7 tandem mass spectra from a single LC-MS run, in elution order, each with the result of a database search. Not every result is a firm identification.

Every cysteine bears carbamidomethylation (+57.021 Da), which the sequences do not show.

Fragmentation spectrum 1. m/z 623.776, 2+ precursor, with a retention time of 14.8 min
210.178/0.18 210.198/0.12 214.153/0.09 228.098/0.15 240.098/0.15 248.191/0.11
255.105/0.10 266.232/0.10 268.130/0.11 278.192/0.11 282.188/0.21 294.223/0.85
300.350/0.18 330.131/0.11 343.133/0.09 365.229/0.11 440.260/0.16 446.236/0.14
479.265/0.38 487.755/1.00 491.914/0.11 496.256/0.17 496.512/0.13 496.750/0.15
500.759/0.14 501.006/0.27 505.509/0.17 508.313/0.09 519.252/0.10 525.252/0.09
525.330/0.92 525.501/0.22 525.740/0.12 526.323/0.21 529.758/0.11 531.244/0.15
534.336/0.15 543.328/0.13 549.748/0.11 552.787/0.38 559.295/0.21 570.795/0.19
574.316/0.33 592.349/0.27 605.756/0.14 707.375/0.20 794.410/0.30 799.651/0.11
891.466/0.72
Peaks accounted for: y2 +PR[Label:13C(6)] at 278.192; y3 +S at 365.229; y4 +N at 479.265; y5 +I at 592.349; y6 +D at 707.375; y7 +S at 794.410; y8 +P at 891.466; y8^2 at 446.236; y9-H3PO4^2 at 487.755
Ranking: {"SST[Phospho]PSDINSPR[Label:13C(6)]": 0.75, "S[Phospho]STPSDINSPR[Label:13C(6)]": 0.10, "SS[Phospho]TPSDINSPR[Label:13C(6)]": 0.10}
These differ only in where the modification sits.
Protein: Kazrin (KAZN, Q674X7)
Measured neutral mass: 1245.537 Da

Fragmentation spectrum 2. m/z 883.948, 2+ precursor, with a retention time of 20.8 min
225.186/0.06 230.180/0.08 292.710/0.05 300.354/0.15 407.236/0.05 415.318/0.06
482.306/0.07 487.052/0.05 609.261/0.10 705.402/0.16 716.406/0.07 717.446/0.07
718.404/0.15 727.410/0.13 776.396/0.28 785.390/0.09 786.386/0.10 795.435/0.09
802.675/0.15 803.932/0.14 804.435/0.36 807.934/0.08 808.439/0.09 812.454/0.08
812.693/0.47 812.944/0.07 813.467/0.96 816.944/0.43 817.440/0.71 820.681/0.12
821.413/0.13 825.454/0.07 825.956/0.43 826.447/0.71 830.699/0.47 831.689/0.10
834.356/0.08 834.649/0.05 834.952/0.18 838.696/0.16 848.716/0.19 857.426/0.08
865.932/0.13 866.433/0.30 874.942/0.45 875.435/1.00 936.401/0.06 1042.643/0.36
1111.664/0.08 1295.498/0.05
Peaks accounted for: y4 at 482.306; y6 +PH at 716.406; y7 +P at 813.467; y9 +PK[Label:2H(4)] at 1042.643; y14^2 at 776.396; y10-H3PO4 at 1111.664; y14-H3PO4^2 at 727.410; b9-H2O at 936.401; p-H3PO4^2 at 834.952; p-H2O^2 at 874.942; p-NH3^2 at 875.435
Ranking: {"QSPGSTS[Phospho]PK[Label:2H(4)]PPHTLSR[Label:13C(6)]": 0.60}
Measured neutral mass: 1765.881 Da

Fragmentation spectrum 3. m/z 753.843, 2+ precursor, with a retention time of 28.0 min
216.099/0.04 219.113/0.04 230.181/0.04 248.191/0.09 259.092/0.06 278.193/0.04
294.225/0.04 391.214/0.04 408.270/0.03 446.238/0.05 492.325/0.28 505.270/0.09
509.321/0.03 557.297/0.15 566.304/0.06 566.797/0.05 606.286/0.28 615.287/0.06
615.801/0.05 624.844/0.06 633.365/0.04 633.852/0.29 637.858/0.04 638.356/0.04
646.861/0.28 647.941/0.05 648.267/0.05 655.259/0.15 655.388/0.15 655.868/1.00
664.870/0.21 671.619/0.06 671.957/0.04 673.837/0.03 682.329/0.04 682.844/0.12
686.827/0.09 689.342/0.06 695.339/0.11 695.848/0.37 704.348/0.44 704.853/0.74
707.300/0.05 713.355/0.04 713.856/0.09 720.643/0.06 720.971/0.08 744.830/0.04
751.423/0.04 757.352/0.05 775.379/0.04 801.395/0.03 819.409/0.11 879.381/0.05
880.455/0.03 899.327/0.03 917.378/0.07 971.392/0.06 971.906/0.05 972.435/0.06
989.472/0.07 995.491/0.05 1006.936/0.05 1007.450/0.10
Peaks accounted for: no assignments
Ranking: unassigned
Measured neutral mass: 1505.671 Da

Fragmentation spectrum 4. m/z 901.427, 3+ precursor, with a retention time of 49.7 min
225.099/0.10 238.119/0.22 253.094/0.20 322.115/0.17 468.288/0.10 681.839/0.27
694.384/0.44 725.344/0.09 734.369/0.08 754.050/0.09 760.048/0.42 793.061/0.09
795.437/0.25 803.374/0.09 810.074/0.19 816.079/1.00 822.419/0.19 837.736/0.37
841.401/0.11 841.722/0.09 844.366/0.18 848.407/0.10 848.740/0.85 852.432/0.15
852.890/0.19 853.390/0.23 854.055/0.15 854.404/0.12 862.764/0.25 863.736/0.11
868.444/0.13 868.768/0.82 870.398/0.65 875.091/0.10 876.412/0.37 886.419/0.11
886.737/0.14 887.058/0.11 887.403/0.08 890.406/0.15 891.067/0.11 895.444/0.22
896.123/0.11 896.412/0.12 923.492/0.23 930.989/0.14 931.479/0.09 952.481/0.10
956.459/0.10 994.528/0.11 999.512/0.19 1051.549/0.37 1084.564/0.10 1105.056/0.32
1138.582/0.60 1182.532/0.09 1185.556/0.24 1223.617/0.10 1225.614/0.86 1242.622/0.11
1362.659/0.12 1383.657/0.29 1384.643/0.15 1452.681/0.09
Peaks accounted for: y4 at 468.288; y6 +PE at 694.384; y7 +T at 795.437; y8 +Q at 923.492; y9 +A at 994.528; y10 +G at 1051.549; y11 +S at 1138.582; y12 +S at 1225.614; y13^2 +H at 681.839; y19^2 at 930.989; y20^2 +H at 999.512; y22^2 +PN at 1105.056; y25^3 +PAS[Phospho] at 848.740; b12 at 1182.532; y25-H3PO4^2 at 1223.617; b3-H2O at 238.119; b12-H3PO4 at 1084.564; b14-H3PO4 at 1242.622; b19-H3PO4^2 at 841.401; p-H3PO4^3 at 868.768; internal HS at 225.099
Ranking: {"SAPAS[Phospho]PNHAGVLSAHSSGAQTPESLSR[Label:13C(6)]": 0.75, "S[Phospho]APASPNHAGVLSAHSSGAQTPESLSR[Label:13C(6)]": 0.25}
These differ only in where the modification sits.
Protein: Forkhead box protein K2 (FOXK2, Q01167)
Measured neutral mass: 2701.259 Da

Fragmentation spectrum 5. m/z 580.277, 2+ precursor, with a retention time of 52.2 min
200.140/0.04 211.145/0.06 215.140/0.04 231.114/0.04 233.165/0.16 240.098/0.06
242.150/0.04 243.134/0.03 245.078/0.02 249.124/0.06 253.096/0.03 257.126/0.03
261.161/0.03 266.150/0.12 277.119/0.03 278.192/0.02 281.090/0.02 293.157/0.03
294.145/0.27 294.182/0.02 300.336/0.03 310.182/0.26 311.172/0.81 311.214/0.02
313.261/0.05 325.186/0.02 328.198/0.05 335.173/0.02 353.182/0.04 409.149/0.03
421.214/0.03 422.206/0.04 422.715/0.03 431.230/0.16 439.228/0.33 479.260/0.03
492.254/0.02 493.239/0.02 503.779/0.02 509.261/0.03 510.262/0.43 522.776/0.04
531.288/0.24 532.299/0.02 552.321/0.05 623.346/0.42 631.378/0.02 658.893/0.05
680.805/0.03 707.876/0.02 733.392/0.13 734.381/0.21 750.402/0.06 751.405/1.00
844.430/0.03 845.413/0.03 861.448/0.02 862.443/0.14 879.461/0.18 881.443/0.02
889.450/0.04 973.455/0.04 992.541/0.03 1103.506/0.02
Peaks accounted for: y2 +ER[Label:13C(6)] at 310.182; y3 +E at 439.228; y4 +A at 510.262; y5 +L at 623.346; y6 +Q at 751.405; y7 +Q at 879.461; y8 +L at 992.541; b2 +S[Phospho]L at 281.090; b3 +Q at 409.149; y2-NH3 at 293.157; y3-H2O at 421.214; y4-H2O at 492.254; y4-NH3 at 493.239; y6-H2O at 733.392; y6-NH3 at 734.381; y7-H2O at 861.448; y7-NH3 at 862.443; y7-H2O^2 at 431.230; b3-H3PO4 at 311.172; b8-H3PO4 at 881.443; a2 at 253.096; p-H3PO4^2 at 531.288; internal LQ at 242.150; internal QQ at 257.126
Ranking: {"S[Phospho]LQQLAEER[Label:13C(6)]": 0.99}
Protein: Spectrin alpha chain, non-erythrocytic 1 (SPTAN1, Q13813)
Measured neutral mass: 1158.539 Da

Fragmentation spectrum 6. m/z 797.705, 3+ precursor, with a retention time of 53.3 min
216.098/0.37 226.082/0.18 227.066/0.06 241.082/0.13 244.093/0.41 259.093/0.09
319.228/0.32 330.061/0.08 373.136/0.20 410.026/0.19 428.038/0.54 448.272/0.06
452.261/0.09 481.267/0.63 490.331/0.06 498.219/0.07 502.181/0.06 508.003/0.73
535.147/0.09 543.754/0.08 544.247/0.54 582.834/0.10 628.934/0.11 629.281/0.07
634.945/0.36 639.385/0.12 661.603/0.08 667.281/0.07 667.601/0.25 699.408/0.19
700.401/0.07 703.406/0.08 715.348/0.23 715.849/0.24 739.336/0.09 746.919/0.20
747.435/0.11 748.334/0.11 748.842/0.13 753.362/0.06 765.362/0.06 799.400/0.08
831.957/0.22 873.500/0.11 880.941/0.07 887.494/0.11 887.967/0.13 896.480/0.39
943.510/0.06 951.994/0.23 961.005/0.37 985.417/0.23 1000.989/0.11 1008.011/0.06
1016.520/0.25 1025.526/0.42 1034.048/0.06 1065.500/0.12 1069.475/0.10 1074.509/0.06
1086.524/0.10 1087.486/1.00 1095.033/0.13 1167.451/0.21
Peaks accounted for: y3 +PAK[Label:2H(4)] at 319.228; y4 +E at 448.272; y8 at 873.500; y10^2 +ER[Label:13C(6)] at 582.834; y11^2 +I at 639.385; y12^2 +Q at 703.406; y13^2 +S at 746.919; y15^2 +S[Phospho]T at 880.941; y18^2 +EEE at 1074.509; b2 +NE at 244.093; b3 +E at 373.136; b4 +E at 502.181; y15-H3PO4^2 at 831.957; y16-H3PO4^2 at 896.480; y17-H3PO4^2 at 961.005; y17-H2O^2 at 1000.989; y18-H3PO4^2 at 1025.526; y18-H2O^2 at 1065.500; b2-H2O at 226.082; b2-NH3 at 227.066; a2 at 216.098
Ranking: {"NEEEES[Phospho]TSQIER[Label:13C(6)]PLSQEPAK[Label:2H(4)]": 0.75, "NEEEEST[Phospho]SQIER[Label:13C(6)]PLSQEPAK[Label:2H(4)]": 0.20}
These differ only in where the modification sits.
Protein: RNA-binding protein 34 (RBM34, P42696)
Measured neutral mass: 2390.093 Da

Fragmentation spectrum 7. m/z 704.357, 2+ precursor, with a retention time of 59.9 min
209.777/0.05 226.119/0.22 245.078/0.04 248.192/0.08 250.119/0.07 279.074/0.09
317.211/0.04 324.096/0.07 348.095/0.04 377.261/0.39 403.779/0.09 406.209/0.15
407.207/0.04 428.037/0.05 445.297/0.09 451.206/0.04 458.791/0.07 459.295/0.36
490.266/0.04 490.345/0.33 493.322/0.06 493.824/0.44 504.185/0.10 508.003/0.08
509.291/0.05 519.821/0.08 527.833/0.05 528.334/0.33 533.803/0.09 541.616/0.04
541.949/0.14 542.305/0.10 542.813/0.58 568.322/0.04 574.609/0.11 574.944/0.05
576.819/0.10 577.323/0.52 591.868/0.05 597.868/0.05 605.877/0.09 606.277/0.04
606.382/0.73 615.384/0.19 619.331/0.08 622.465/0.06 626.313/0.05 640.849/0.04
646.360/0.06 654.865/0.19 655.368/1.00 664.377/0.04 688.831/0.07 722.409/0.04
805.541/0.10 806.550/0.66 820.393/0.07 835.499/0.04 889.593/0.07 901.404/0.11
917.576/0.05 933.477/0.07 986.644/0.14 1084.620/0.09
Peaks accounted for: y3 +PVR[Label:13C(6)] at 377.261; y4 +I at 490.345; y5 +K[Label:2H(4)] at 622.465; y7 +PS at 806.550; y7^2 at 403.779; y9 +PT[Phospho] at 1084.620; y9^2 at 542.813; y10^2 +S[Phospho] at 626.313; b3 +GVS[Phospho] at 324.096; y8-H3PO4 at 889.593; y8-H3PO4^2 at 445.297; y9-H3PO4 at 986.644; y9-H3PO4^2 at 493.824; y9-H2O^2 at 533.803; y10-H3PO4^2 at 577.323; b3-H3PO4 at 226.119; b5-H3PO4 at 504.185; b8-H3PO4 at 820.393; b9-H3PO4 at 933.477; p-H3PO4^2 at 655.368; internal PT[Phospho] at 279.074; internal PSK[Label:2H(4)] at 317.211
Ranking: {"GVS[Phospho]PT[Phospho]PSK[Label:2H(4)]IPVR[Label:13C(6)]": 0.99}
Protein: Tastin (TROAP, Q12815)
Measured neutral mass: 1406.699 Da

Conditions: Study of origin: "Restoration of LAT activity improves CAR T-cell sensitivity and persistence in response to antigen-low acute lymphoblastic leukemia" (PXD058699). Source organism: Homo sapiens. Conditions of this sample: strain: Jurkat (CD22BBz CAR clone) co-incubated with NALM6; material: cells; time: 15 min co-incubation; extract: phosphopeptides (TiO2 and Fe-NTA enrichment); fraction: high pH fraction 6. Protease for the digest: trypsin. Instrument: Q Exactive HF-X (fragmentation by HCD).